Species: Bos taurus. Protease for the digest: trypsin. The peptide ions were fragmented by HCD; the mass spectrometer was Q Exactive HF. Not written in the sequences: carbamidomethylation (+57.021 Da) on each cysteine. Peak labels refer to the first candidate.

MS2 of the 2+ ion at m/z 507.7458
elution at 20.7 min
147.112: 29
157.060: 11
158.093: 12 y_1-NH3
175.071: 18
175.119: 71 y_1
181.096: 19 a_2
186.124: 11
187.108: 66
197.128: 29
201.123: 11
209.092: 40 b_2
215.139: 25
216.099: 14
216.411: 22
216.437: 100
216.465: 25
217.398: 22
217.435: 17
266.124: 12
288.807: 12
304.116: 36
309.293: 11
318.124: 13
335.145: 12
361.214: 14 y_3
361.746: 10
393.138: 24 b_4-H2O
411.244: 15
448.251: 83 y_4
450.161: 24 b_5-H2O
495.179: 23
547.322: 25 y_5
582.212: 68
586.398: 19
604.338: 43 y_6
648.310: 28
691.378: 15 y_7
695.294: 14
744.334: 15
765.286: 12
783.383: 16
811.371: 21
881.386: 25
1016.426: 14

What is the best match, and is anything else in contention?
[Gln->pyro-Glu]-QPDSGVSSVR
Probability: 99%

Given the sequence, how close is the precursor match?
Since the calculated m/z is 507.7462, the error works out to -0.7 ppm.

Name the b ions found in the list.
b2.